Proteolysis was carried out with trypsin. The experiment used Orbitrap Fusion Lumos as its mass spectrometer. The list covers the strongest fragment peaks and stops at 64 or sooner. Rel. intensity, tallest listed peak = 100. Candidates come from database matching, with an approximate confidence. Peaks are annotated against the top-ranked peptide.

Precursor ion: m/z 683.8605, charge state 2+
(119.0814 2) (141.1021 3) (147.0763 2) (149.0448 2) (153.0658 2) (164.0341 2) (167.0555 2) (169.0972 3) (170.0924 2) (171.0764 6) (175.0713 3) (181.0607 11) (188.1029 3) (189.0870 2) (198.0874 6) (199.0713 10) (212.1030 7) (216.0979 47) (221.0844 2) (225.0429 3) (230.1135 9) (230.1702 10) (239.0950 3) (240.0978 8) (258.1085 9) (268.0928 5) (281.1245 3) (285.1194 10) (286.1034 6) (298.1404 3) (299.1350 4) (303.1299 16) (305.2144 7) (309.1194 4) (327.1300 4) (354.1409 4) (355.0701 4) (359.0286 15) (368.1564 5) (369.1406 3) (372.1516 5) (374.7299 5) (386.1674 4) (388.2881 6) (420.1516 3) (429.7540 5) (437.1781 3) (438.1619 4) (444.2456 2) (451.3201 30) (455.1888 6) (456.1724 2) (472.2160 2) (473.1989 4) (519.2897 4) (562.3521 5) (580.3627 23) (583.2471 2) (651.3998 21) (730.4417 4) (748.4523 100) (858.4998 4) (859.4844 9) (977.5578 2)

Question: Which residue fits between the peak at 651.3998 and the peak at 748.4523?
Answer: Delta = 97.0525; match: proline (P) (residue mass 97.0528).

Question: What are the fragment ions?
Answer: 451.3201 = y1 +K[+304.2071] | 580.3627 = y2 +E | 651.3998 = y3 +A | 748.4523 = y4 +P | 977.5578 = y6 +TQ | 216.0979 = b2 +SQ | 303.1299 = b3 +S | 562.3521 = y2-H2O | 730.4417 = y4-H2O | 858.4998 = y5-H2O | 859.4844 = y5-NH3 | 429.7540 = y5-H2O^2 | 198.0874 = b2-H2O | 199.0713 = b2-NH3 | 285.1194 = b3-H2O | 286.1034 = b3-NH3 | 372.1516 = b4-H2O | 473.1989 = b5-H2O | 188.1029 = a2 | 141.1021 = internal-PA-CO | 147.0763 = internal-SS-CO | 169.0972 = internal-PA | 171.0764 = internal-ST-H2O | 175.0713 = internal-SS | 189.0870 = internal-ST | 212.1030 = internal-TQ-H2O | 230.1135 = internal-TQ | 298.1404 = internal-PAE | 305.2144 = intact tag

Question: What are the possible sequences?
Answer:
  SQSSTQPAEK[+304.2071], probability 99%

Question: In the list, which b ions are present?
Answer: b2 and b3.

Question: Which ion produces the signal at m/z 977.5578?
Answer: The ion y6 gives the peak at m/z 977.5578; it corresponds to the last 6 residues (TQPAEK), charge 1+.

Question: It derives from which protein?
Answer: Serine/threonine-protein phosphatase 1 regulatory subunit 10 (Ppp1r10, Q80W00), residues 146 to 155.